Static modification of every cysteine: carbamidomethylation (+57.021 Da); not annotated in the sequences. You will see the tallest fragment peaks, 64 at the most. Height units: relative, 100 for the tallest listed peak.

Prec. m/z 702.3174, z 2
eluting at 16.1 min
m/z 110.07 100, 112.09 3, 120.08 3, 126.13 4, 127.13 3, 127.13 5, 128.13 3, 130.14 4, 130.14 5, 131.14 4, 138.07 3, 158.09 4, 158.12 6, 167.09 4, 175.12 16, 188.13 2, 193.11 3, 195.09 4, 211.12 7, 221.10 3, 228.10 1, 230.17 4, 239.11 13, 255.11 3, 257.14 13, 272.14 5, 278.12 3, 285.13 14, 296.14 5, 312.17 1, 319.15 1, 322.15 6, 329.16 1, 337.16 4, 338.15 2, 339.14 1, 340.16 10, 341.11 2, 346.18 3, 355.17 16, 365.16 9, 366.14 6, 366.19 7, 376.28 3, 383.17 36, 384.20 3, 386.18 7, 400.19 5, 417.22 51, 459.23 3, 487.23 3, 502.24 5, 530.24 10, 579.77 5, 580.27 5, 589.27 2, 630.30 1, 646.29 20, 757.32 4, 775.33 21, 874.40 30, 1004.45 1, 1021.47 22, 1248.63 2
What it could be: {"[Carbamyl]-TTHFVEGGDAGNR": "99%"}
Elemental formula: C57H86N20O22; Calculated mass: 1402.6226 Da; Bond coverage: 9 of 12; Species: Homo sapiens; Residues whose order the peaks leave open: T1-T2, G8-D9, G11-N12
What each peak is:
* 110.07 = imm(H)
* 112.09 = imm(R-NH3)
* 120.08 = imm(F)
* 158.09 = y1-NH3
* 175.12 = y1
* 211.12 = int TH-CO
* 221.10 = int TH-H2O
* 228.10 = b2-H2O
* 239.11 = int TH
* 257.14 = int HF-CO
* 272.14 = y2-NH3
* 285.13 = int HF
* 329.16 = y3-NH3
* 346.18 = y3
* 355.17 = a3
* 365.16 = b3-H2O
* 383.17 = b3
* 384.20 = int HFV
* 386.18 = int THF
* 400.19 = y4-NH3
* 417.22 = y4
* 502.24 = a4
* 530.24 = b4
* 579.77 = y11++
* 580.27 = y11++ 13C
* 589.27 = y6
* 646.29 = y7
* 757.32 = y8-H2O
* 775.33 = y8
* 874.40 = y9
* 1004.45 = y10-NH3
* 1021.47 = y10

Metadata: Taxon: Homo sapiens. Sample details: strain: U1810; material: lung cancer cell line cells; time: 32 h after transfection; method: TMT-10plex, HiRIEF, Q Exactive. The peptides result from digestion with trypsin. Spectra were acquired by HCD fragmentation.